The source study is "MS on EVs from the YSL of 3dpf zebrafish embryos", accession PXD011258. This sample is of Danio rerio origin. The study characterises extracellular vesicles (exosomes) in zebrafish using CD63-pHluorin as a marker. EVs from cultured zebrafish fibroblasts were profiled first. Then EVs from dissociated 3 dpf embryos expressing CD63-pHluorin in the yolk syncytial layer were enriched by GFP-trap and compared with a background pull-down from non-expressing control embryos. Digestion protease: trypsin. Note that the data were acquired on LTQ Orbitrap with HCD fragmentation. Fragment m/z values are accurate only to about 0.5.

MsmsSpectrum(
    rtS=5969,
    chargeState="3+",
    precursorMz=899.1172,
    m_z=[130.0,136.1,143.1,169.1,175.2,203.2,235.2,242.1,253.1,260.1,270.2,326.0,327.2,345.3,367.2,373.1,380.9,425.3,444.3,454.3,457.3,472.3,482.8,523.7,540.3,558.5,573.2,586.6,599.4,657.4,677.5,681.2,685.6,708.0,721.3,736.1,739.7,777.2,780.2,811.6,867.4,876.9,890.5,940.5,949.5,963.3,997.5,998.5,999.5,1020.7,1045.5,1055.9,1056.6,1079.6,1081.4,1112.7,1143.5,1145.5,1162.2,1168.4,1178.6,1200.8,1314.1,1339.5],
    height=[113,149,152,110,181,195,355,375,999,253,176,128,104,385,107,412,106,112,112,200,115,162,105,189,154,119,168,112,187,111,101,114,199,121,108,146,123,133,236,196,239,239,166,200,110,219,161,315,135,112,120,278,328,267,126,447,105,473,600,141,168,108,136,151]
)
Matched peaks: 253.1: y2, 1162.2: y22++, 1145.5: y10, 1112.7: y21++, 373.1: b4, 242.1: b3-H2O, 235.2: y2-H2O, 998.5: y19++, 1055.9: y20++, 260.1: b3, 876.9: y16++, 963.3: y18++, 454.3: b5-H2O, 203.2: b2, 175.2: a2, 573.2: y10++, 472.3: b5, 136.1: immonium Y, 1081.4: b12-H2O, 444.3: a5, 657.4: y6, 949.5: y8
Call: TTGIVLDAGDGVTHNVPVYEGYALPH
Match confidence: 99%
Next best: none close
Mods: none | Formula: C121H183N31O39 | Calculated monoisotopic mass: 2694.3289 Da | Precursor error: +0.3 ppm | Cleavages seen: 12 of 25 | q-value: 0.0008 | Stretches of unproven order: G9-D10, G11-V16, P17-V18, Y19-E20, G21-L24, P25-H26